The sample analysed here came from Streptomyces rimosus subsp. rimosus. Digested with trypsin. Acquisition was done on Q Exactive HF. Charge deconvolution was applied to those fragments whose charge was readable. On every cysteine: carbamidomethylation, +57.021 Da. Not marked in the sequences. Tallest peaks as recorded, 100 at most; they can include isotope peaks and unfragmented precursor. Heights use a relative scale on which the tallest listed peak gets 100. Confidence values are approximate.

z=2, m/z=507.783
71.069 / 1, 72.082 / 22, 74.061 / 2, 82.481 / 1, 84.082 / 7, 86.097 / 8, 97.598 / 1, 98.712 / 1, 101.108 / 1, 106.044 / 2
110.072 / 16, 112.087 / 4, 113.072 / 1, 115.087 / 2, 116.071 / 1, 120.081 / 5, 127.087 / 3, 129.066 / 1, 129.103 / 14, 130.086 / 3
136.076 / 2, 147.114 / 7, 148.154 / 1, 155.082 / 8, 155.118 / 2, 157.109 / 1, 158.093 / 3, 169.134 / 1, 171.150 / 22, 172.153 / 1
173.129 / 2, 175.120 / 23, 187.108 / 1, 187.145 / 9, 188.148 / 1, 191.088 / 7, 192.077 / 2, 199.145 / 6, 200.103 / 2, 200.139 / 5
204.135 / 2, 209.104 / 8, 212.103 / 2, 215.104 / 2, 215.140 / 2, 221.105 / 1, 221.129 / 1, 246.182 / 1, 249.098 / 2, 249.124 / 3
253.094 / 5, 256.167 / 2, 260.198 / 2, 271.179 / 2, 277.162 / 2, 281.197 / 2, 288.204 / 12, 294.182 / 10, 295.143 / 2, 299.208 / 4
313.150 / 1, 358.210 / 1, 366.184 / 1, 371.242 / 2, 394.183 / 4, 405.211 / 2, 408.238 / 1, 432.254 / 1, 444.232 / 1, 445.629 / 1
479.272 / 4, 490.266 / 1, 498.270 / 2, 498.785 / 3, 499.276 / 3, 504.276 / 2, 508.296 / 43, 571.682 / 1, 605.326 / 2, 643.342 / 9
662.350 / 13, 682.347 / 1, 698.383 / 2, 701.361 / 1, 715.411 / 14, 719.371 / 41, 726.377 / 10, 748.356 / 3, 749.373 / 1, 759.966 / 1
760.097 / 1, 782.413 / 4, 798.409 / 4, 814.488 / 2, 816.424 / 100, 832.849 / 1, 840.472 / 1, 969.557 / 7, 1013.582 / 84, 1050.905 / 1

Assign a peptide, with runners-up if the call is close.
VVPGGTVTER
Confidence: very high
Lower-ranked matches: none close

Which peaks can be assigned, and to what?
y8+ (816.42) | y7+ (719.37) | y1+ (175.12) | a2+ (171.15) | imm. V (72.08) | y6+ (662.35) | PG internal (155.08) | b2+ (199.15) | y8-H2O+ (798.41) | imm. R-NH3 (112.09) | y1-NH3+ (158.09) | PG-CO internal (127.09) | p-NH3++ (499.28) | y4+ (504.28) | PGG internal (212.10) | imm. T (74.06) | y5+ (605.33) | y3+ (405.21) | PGGT internal (313.15) | y1-H2O+ (157.11) | y7-H2O+ (701.36) | a2+ M+1 (172.15)

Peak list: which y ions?
y1, y3, y4, y5, y6, y7 and y8.

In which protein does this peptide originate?
Histidinol dehydrogenase (hisD, A0ABY3Z8B6), residues 111 to 120.

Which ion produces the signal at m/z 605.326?
That peak, m/z 605.326, is y5+: the last 5 residues (TVTER), charge 1+.

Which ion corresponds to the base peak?
m/z 816.424 = y8+; the last 8 residues (PGGTVTER), charge 1+.